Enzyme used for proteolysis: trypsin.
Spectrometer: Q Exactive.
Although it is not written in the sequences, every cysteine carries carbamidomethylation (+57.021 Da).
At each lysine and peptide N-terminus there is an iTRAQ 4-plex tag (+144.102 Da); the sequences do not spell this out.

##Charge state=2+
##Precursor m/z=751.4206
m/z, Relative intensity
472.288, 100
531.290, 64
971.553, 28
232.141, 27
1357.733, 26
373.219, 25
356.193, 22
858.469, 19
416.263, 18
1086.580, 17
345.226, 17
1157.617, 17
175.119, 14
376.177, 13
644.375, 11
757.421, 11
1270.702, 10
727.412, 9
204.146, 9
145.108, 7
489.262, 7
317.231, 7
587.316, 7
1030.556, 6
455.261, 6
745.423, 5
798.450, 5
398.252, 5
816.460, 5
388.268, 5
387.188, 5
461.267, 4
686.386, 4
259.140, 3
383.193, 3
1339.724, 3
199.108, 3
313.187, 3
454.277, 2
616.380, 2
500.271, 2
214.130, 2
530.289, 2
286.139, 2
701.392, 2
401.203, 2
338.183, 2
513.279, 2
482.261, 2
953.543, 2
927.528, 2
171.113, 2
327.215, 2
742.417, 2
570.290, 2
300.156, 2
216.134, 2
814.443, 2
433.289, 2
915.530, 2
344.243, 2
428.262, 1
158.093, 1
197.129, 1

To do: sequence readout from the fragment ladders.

The neutral mass is 1500.827 Da for the 2+ precursor at m/z 751.4206.

From a start of water plus a proton (19.018), the y ions read from the C-terminal end:
y1 175.119: +156.101 = R
y3 373.219: +198.100 = possibly P + T (order not shown)
y4 472.288: +99.069 = V
y5 587.316: +115.028 = D
y6 686.386: +99.070 = V
y7 757.421: +71.035 = A
y8 858.469: +101.048 = T
y9 971.553: +113.084 = L/I
y10 1086.580: +115.027 = D
y11 1157.617: +71.037 = A
y12 1270.702: +113.085 = L/I
Last y ion to MH+: 231.13 = S with the terminal +144.10

From the N-terminus, the b series, with one proton (1.007) as its origin:
b1 232.141: +231.134 = S with the terminal +144.10
b2 345.226: +113.085 = L/I
b3 416.263: +71.037 = A
b4 531.290: +115.027 = D
b5 644.375: +113.085 = L/I
b6 745.423: +101.048 = T
b7 816.460: +71.037 = A
b8 915.530: +99.070 = V
b9 1030.556: +115.026 = D

So far the sequence reads SLADLTAVDV[198.100]R, with masses in place of the unread parts. Any L could be I.

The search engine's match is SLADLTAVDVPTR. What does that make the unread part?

198.100 Da is PT, whose residues add up to 198.100.
Calculated mass 1500.827 Da; observed 1500.827 Da.

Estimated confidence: near certain
Labelled peaks: 175.119 y1+, 373.219 y3+, 472.288 y4+, 587.316 y5+, 686.386 y6+, 757.421 y7+, 858.469 y8+, 971.553 y9+, 1086.580 y10+, 1157.617 y11+, 1270.702 y12+, 232.141 b1+, 345.226 b2+, 416.263 b3+, 531.290 b4+, 644.375 b5+, 745.423 b6+, 816.460 b7+, 915.530 b8+, 1030.556 b9+, 158.093 y1-NH3+, 259.140 y2-NH3+, 356.193 y3-NH3+, 454.277 y4-H2O+, 455.261 y4-NH3+, 570.290 y5-NH3+, 953.543 y9-H2O+, 327.215 b2-H2O+, 398.252 b3-H2O+, 513.279 b4-H2O+, 727.412 b6-H2O+, 798.450 b7-H2O+, 204.146 a1+, 317.231 a2+, 388.268 a3+, 616.380 a5+, 742.417 parent-H2O++, 171.113 AV internal, 197.129 VP internal, 199.108 PT internal, 286.139 AVD internal, 300.156 LAD internal, 387.188 TAVD internal, 401.203 ADLT internal, 145.108 whole tag